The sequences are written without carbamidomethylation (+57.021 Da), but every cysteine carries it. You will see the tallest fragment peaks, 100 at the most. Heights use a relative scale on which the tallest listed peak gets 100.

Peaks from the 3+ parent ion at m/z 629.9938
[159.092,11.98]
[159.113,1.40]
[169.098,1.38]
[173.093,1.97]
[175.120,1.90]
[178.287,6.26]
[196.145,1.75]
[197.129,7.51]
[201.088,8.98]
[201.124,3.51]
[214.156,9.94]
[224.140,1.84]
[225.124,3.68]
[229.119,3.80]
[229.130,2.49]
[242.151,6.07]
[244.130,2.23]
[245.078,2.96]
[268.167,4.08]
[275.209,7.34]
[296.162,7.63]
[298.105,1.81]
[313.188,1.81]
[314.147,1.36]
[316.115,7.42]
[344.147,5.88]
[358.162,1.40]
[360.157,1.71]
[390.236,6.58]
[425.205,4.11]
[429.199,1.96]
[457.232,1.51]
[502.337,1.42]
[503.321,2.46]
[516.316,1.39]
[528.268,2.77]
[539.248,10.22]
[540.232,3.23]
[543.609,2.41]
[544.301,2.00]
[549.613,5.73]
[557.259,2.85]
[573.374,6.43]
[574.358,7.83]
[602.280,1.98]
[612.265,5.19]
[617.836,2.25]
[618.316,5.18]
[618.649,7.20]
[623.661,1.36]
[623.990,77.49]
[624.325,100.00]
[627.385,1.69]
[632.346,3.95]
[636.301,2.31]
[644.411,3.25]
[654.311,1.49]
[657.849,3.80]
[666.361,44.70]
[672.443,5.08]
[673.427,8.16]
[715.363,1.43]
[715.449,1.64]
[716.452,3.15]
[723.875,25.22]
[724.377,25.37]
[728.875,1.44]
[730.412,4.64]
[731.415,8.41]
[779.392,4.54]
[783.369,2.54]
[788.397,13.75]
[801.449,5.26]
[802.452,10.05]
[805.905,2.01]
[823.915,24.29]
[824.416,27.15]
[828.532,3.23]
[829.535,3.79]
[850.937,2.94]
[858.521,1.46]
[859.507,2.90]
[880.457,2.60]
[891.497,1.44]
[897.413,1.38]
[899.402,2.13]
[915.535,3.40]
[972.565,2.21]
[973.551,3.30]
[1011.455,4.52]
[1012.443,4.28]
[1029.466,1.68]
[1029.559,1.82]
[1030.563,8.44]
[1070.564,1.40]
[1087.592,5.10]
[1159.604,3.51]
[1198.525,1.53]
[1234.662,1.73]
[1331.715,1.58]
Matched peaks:
ion	m/z
imm(W)	159.092
internal AE-CO	173.093
internal AE	201.088
internal LN[Deamidated]-CO	201.124
a2+	214.156
b2-H2O+	224.140
b2-NH3+	225.124
internal LN[Deamidated]	229.119
b2+	242.151
internal N[Deamidated]K	244.130
internal ED	245.078
y2+	275.209
b3-NH3+	296.162
internal AED-H2O	298.105
b3+	313.188
internal AED	316.115
internal DPF	360.157
y3+	390.236
b4-NH3+	425.205
internal LAED	429.199
y4+	503.321
b5-H2O+	539.248
b5-NH3+	540.232
y9++	544.301
y14+++	549.613
b5+	557.259
y5+	574.358
y10++	617.836
precursor-H2O+++	623.990
precursor-NH3+++	624.325
b6-H2O+	636.301
b6+	654.311
y11-NH3++	657.849
y11++	666.361
y6+	673.427
y12-NH3++	715.363
y12++	723.875
y12++ M+1	724.377
y13-H2O++	779.392
b7-H2O+	783.369
y13++	788.397
y14++	823.915
y14++ M+1	824.416
y7+	859.507
y15++	880.457
b8-H2O+	897.413
y8+	973.551
b9-H2O+	1011.455
b9-NH3+	1012.443
b9+	1029.466
y9-NH3+	1070.564
y9+	1087.592
b10-NH3+	1198.525
y10+	1234.662
y11+	1331.715
Likeliest peptide: QLAEDPFNNWVALN[Deamidated]KK (prob. 99%)
Mods: deamidation on N14; Bond coverage: 14 of 15; Protein: Small ribosomal subunit protein bS1 (rpsA, P0AG69); Location: 435-450; Protein's organism: Escherichia coli; Neutral mass: 1886.960 Da; Order not fixed by the main ion series: none

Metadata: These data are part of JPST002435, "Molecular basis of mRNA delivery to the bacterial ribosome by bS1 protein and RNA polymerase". organism=Escherichia coli. Sample conditions: fraction: peptide SEC fraction 10. Proteins were cut into peptides with trypsin. The mass spectrometer used was Orbitrap Fusion Lumos, with HCD as the fragmentation method.